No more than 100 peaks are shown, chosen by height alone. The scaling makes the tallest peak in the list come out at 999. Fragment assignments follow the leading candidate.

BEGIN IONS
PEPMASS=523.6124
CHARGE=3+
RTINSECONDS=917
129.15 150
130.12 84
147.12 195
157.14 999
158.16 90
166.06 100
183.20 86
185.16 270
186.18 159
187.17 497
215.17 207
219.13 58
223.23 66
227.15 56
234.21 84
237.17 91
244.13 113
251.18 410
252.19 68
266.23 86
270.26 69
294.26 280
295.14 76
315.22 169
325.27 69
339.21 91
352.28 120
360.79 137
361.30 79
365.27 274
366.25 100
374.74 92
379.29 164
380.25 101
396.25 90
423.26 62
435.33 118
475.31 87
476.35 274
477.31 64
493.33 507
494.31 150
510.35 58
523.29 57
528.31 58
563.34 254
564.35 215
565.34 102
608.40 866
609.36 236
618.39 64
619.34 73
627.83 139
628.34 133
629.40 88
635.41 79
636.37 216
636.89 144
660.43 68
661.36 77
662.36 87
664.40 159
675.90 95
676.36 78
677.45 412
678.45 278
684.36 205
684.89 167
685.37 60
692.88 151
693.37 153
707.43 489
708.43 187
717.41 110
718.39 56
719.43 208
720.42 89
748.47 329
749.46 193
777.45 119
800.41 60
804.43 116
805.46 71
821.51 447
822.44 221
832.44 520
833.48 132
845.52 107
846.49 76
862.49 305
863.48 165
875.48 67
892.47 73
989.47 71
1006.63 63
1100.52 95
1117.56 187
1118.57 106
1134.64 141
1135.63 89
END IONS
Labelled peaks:
147.12,y1 +K
294.26,y2 +F
365.27,y3 +A
183.20,y3++
493.33,y4 +Q
608.40,y5 +D
707.43,y6 +V
821.51,y7 +N
892.47,y8 +A
1006.63,y9 +N
1134.64,y10 +Q
636.37,y11++ +H
692.88,y12++ +I
185.16,b2 +AI
435.33,b4 +IH
563.34,b5 +Q
677.45,b6 +N
339.21,b6++
748.47,b7 +A
374.74,b7++
862.49,b8 +N
129.15,y1-H2O
475.31,y4-H2O
476.35,y4-NH3
804.43,y7-NH3
875.48,y8-NH3
1117.56,y10-NH3
660.43,b6-NH3
157.14,a2
270.26,a3
477.31,y4-NH3 isotope
494.31,y4 isotope
609.36,y5 isotope
708.43,y6 isotope
805.46,y7-NH3 isotope
822.44,y7 isotope
863.48,b8 isotope
1118.57,y10-NH3 isotope
1135.63,y10 isotope
Matches:
* AIIHQNANVDQAFK | 0.99
Chemical formula: C69H109N21O21
Calculated mass: 1567.8107 Da
Precursor mass error: +3.0 ppm
Share of listed intensity explained: 54%
Bond coverage: 12 of 13
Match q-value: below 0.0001
Protein match: Fructose-bisphosphate aldolase (Nmar_1078, A9A4J6)
Location: 240-253
Organism: Nitrosopumilus maritimus

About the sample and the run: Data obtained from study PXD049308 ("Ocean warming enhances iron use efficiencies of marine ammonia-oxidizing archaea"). Derived from Nitrosopumilus maritimus SCM1. The proteins underwent trypsin digestion. The experiment used Orbitrap Fusion as its mass spectrometer. Fragment tolerance: 0.5 m/z.